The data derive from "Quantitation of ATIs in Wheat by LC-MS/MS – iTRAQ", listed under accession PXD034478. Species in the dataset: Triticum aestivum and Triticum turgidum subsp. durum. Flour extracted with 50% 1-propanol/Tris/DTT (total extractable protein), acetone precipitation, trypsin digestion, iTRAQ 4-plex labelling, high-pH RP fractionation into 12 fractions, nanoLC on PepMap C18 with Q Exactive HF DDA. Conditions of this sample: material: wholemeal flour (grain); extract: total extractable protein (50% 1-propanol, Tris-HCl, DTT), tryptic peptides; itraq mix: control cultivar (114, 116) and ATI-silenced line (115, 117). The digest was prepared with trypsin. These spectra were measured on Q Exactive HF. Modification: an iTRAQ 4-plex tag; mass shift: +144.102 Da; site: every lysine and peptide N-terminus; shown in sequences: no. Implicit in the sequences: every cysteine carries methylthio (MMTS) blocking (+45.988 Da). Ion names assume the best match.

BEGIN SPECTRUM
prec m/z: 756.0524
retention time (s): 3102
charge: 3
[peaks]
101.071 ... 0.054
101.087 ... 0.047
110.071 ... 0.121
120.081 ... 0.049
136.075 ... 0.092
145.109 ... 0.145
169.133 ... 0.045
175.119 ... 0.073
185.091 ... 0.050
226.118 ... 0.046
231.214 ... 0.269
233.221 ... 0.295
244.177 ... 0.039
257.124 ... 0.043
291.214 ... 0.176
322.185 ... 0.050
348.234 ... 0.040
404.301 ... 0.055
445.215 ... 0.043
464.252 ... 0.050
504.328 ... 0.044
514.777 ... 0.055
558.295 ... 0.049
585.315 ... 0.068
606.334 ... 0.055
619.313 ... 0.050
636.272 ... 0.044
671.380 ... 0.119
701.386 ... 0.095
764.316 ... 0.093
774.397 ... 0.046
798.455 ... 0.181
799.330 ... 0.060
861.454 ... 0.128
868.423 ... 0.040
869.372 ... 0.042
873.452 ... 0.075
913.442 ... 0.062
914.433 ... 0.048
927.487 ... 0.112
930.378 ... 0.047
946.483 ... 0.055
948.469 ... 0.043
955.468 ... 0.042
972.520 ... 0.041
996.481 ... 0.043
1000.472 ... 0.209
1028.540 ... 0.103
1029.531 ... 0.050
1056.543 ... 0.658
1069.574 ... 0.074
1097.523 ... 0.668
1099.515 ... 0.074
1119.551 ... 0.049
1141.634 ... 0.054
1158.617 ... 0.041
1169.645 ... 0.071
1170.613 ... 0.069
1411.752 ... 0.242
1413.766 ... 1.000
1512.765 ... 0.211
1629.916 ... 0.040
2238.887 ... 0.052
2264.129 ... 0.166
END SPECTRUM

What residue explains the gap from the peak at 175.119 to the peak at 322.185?
The spacing of 147.066 matches phenylalanine (F), whose residue mass is 147.068.

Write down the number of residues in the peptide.
18 amino acid residues.

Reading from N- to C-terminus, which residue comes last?
It is arginine (R).

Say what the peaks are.
- y1 +R, 175.119
- y2 +F, 322.185
- y3++ +E, 226.118
- y7, 913.442
- y8 +S, 1000.472
- y9 +P, 1097.523
- b6, 798.455
- b7 +E, 927.487
- b7++, 464.252
- b8 +E, 1056.543
- b9++ +L, 585.315
- a8, 1028.540
- F immonium, 120.081
- Y immonium, 136.075
- whole tag, 145.109

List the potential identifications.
{"LRPATDEELPSGYIEEFR": "99%"}